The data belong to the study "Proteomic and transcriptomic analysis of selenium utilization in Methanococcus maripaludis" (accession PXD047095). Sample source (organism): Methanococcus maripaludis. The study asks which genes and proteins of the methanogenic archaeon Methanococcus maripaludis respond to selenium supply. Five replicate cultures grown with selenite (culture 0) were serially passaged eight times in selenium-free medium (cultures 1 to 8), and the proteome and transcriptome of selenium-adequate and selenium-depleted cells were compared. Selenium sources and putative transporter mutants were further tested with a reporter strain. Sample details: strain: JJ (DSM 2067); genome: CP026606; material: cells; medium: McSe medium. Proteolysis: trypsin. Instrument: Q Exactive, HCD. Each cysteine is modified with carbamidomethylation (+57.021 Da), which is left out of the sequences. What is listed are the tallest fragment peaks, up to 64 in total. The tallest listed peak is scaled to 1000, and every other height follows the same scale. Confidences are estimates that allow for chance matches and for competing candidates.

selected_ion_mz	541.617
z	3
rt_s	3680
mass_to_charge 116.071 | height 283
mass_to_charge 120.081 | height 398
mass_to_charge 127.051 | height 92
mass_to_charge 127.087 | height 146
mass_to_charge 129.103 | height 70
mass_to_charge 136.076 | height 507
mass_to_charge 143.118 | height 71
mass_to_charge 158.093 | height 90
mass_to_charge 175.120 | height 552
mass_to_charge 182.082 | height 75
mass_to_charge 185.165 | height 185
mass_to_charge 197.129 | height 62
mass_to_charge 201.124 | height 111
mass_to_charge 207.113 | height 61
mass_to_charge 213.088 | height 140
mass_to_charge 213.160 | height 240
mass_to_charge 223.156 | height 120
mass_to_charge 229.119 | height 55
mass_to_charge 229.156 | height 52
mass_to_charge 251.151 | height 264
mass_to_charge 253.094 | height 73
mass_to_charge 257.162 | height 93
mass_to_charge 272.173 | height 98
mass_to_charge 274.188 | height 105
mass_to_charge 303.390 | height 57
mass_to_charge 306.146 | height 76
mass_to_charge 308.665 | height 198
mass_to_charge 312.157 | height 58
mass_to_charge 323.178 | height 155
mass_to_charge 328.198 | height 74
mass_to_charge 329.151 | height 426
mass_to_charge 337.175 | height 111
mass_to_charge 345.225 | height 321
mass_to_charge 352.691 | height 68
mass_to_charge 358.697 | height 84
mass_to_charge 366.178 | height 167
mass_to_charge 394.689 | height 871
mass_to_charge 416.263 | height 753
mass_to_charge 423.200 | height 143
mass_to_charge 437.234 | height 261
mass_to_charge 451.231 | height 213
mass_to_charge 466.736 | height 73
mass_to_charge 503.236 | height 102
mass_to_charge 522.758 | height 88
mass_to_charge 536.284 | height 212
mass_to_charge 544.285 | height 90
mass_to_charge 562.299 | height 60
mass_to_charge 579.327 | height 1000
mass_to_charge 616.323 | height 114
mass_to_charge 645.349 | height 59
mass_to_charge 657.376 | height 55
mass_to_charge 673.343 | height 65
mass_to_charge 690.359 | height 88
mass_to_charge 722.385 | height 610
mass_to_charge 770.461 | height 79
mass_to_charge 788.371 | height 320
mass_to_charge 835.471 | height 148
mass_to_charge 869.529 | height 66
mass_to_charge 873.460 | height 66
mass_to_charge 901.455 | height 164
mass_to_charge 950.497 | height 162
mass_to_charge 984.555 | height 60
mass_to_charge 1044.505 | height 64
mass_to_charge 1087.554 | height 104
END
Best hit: GDIHLHDLE(+14.02)YAAVR
Match confidence: probable
Also possible: nothing close
Molecular formula: C72H111N21O22 | Share of listed intensity explained: 68% | Cleavages seen: 10 of 13 | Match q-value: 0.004 | Measured neutral mass: 1621.829 Da | Order not shown by the fragments: G1-H4
What each peak is: Imm-Y = 136.076, y1-NH3 = 158.093, y1 = 175.120, DI-CO internal = 201.124, IH-CO internal = 223.156, DI internal = 229.119, IH internal = 251.151, HD internal = 253.094, y2-NH3 = 257.162, y2 = 274.188, YAA internal = 306.146, y3-NH3 = 328.198, b6++ = 337.175, y3 = 345.225, y6-H2O++ = 352.691, DIH internal = 366.178, b7++ = 394.689, y4 = 416.263, b4 = 423.200, b8++ = 451.231, HLHD internal = 503.236, b9++ = 522.758, b5 = 536.284, y9++ = 544.285, y5-NH3 = 562.299, y5 = 579.327, a6 = 645.349, b6 = 673.343, y6 = 722.385, b7 = 788.371, y7 = 835.471, a8 = 873.460, b8 = 901.455, y8 = 950.497, b9 = 1044.505, y9 = 1087.554